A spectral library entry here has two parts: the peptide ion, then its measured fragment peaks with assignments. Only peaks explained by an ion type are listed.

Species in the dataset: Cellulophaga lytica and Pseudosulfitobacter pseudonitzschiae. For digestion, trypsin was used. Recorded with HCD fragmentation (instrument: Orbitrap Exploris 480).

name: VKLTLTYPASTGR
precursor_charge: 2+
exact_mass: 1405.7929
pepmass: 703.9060
No.|ProductMz|Int.|ion
1|1179.638|999|y11
2|1066.553|952|y10
3|852.422|850|y8
4|588.311|659|y6
5|965.506|524|y9
6|751.374|412|y7
7|228.171|315|b2
8|654.371|238|y12 2+
9|341.255|189|b3
10|694.903|149|precursor-H2O 2+
11|323.244|93|b3-H2O
12|555.385|83|b5
13|442.303|71|b4
14|215.139|68|internal-LT
15|819.497|61|b7
16|1161.627|57|y11-H2O
17|645.366|50|y12-H2O 2+
18|656.435|48|b6
19|801.490|47|b7-H2O
20|456.318|44|internal-KLTL
21|527.394|44|a5
22|1048.543|43|y10-H2O
23|571.287|43|y6-NH3
24|537.375|39|b5-H2O
25|175.119|37|y1
26|136.075|36|immonium Y
27|581.314|32|y11-H2O 2+
//
Posterior probability: 0.99

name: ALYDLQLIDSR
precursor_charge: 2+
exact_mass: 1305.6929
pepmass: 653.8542
No.|ProductMz|Int.|ion
1|959.516|999|y8
2|1122.580|988|y9
3|136.076|900|immonium Y
4|731.405|847|y6
5|157.134|818|a2
6|844.492|759|y7
7|603.347|748|y5
8|262.151|684|y2
9|185.129|455|b2
10|490.262|397|y4
11|377.179|309|y3
12|463.219|252|b4
13|279.097|247|internal-YD
14|249.160|243|internal-LY-CO
15|392.183|207|internal-LYD
16|714.380|186|y6-NH3
17|242.150|108|internal-LQ
18|277.154|107|internal-LY
19|713.395|85|y6-H2O
20|576.306|75|b5
21|548.308|66|a5
22|251.104|65|internal-YD-CO
23|520.238|62|internal-YDLQ
24|942.487|61|y8-NH3
25|175.120|60|y1
26|348.193|55|b3
27|470.263|54|internal-DLQL
28|422.749|45|y7 2+
29|704.363|42|b6
30|1105.562|39|y9-NH3
31|505.263|32|internal-LYDL
//
Posterior probability: 0.99

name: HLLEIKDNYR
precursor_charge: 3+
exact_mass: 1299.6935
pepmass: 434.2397
No.|ProductMz|Int.|ion
1|567.252|999|y4
2|110.071|878|immonium H
3|251.150|554|b2
4|493.278|517|b4
5|695.348|458|y5
6|223.155|409|a2
7|452.226|312|y3
8|175.119|215|y1
9|404.720|209|y6 2+
10|525.781|206|y8 2+
11|348.177|195|y5 2+
12|582.320|182|y9 2+
13|364.235|138|b3
14|808.429|128|y6
15|346.224|127|b3-H2O
16|606.362|111|b5
17|937.477|109|y7
18|339.664|106|y5-NH3 2+
19|460.236|94|y7-H2O 2+
20|102.055|93|immonium E
21|338.183|80|y2
22|243.135|76|internal-LE
23|465.283|73|a4
24|227.176|71|internal-LL
25|578.367|66|a5
26|199.180|64|internal-LL-CO
27|428.561|61|precursor-NH3 3+
28|356.219|61|internal-LLE
29|428.233|58|precursor-H2O 3+
30|215.140|56|internal-LE-CO
31|136.076|47|immonium Y
32|425.241|45|b7 2+
33|678.322|41|y5-NH3
34|416.238|41|b7-H2O 2+
35|242.186|40|internal-IK
36|549.243|39|y4-H2O
37|550.221|37|y4-NH3
38|158.092|37|y1-NH3
//
Posterior probability: 0.99

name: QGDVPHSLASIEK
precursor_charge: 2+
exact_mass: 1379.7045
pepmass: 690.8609
No.|ProductMz|Int.|ion
1|682.349|999|precursor-NH3 2+
2|981.538|807|y9
3|681.855|548|precursor-H2O 2+
4|491.272|391|y9 2+
5|301.114|257|b3
6|147.113|217|y1
7|129.102|203|y1-H2O
8|747.426|185|y7
9|258.145|142|y2-H2O
10|382.172|135|b4-H2O
11|276.156|127|y2
12|884.486|115|y8
13|400.183|106|b4
14|283.104|101|b3-H2O
15|476.270|101|y4
16|372.186|97|a4
17|157.134|95|internal-LA-CO
18|130.086|90|y1-NH3
19|1217.590|85|b12-NH3
20|975.458|83|b10-NH3
21|442.746|80|y8 2+
22|547.311|76|y5
23|888.422|74|b9-NH3
24|482.268|69|y9-H2O 2+
25|185.129|68|internal-LA
26|540.804|62|y10 2+
27|284.086|59|b3-NH3
28|110.071|59|immonium H
29|487.736|57|b10-H2O 2+
30|506.271|55|internal-PHSLA
31|617.274|49|b6-NH3
32|963.520|48|y9-H2O
33|1080.613|47|y10
34|102.055|47|immonium E
35|235.121|46|internal-PH
36|101.072|44|a1
//
Posterior probability: 0.99

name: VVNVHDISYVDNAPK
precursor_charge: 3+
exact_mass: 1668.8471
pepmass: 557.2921
No.|ProductMz|Int.|ion
1|171.149|999|a2
2|244.166|745|y2
3|629.807|710|y11 2+
4|643.341|634|y6
5|136.076|559|immonium Y
6|544.271|555|y5
7|736.363|553|y13 2+
8|893.435|477|y8
9|785.899|461|y14 2+
10|1121.547|394|y10
11|199.144|299|b2
12|429.246|276|y4
13|147.113|269|y1
14|806.410|266|y7
15|129.102|258|y1-H2O
16|110.071|239|immonium H
17|466.202|237|internal-NVHD
18|864.456|223|b8
19|664.340|221|b6
20|846.449|209|b8-H2O
21|1006.527|173|y9
22|253.094|171|internal-HD
23|777.419|155|b7
24|1258.608|150|y11
25|351.178|148|internal-NVH
26|679.347|135|y12 2+
27|130.087|128|y1-NH3
28|214.120|122|internal-VN
29|727.848|121|y13-NH3 2+
30|186.124|119|internal-VN-CO
31|226.156|106|y2-H2O
32|332.676|104|b6 2+
33|1009.506|100|b9-H2O
34|169.097|84|internal-AP
35|315.202|82|y3
36|313.188|81|b3
//
Posterior probability: 0.99

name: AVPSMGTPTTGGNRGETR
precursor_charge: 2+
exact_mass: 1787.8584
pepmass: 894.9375
No.|ProductMz|Int.|ion
1|809.884|999|y16 2+
2|801.373|454|y16-NH3 2+
3|885.934|418|precursor-H2O 2+
4|276.167|377|y2
5|1513.707|220|b16
6|1128.537|175|y11-NH3
7|175.118|99|y1
8|573.291|89|y11 2+
9|1145.575|86|y11
10|143.118|55|a2
11|462.232|54|y4
12|1286.614|52|y13-NH3
13|800.874|42|y16-H2O 2+
14|474.203|42|internal-PSMGT
15|1303.639|39|y13
16|717.844|37|y14 2+
17|185.092|36|internal-PS
18|1614.773|35|b17
19|652.320|35|y13 2+
20|644.306|33|b7
21|1601.732|31|y16-NH3
22|859.412|31|y17 2+
23|1327.628|30|b14
24|623.814|28|y12 2+
25|1229.601|23|y12-NH3
26|829.377|22|y8-NH3
27|930.429|22|y9-NH3
28|850.905|20|y17-NH3 2+
29|1246.609|19|y12
30|626.297|19|b7-H2O
31|112.087|19|immonium R-NH3
32|171.112|19|b2
33|1504.699|17|y15-NH3
34|486.244|17|b5
35|1417.646|15|y14-NH3
36|1618.753|15|y16
//
Posterior probability: 0.99